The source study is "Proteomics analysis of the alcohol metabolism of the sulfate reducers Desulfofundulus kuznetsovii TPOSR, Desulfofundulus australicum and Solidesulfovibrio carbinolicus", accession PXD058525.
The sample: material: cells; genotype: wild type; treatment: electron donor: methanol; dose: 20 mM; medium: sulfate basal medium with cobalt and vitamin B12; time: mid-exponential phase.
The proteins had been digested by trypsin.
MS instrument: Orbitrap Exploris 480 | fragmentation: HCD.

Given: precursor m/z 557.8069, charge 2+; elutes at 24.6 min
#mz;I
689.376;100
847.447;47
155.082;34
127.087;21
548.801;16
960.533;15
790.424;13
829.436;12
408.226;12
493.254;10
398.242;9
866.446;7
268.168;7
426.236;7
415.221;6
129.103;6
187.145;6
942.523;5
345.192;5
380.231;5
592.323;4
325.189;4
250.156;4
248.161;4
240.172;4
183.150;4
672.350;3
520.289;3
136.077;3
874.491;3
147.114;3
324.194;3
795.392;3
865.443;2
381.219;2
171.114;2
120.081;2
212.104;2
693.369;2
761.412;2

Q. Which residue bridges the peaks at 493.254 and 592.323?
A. A residue mass of 99.068, that of valine (V), matches the observed gap of 99.069.

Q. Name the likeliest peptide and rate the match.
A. GPLGTPVGGGFR
Estimated probability: 99%

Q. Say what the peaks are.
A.
m/z 493.254: y5
m/z 592.323: y6
m/z 689.376: y7
m/z 345.192: y7^2
m/z 790.424: y8
m/z 847.447: y9
m/z 960.533: y10
m/z 155.082: b2
m/z 268.168: b3
m/z 325.189: b4
m/z 426.236: b5
m/z 672.350: y7-17
m/z 829.436: y9-18
m/z 415.221: y9-18^2
m/z 942.523: y10-18
m/z 520.289: y11-18^2
m/z 250.156: b3-18
m/z 408.226: b5-18
m/z 127.087: a2
m/z 240.172: a3
m/z 398.242: a5
m/z 548.801: precursor-18^2
m/z 171.114: internal-LG
m/z 120.081: imm(F)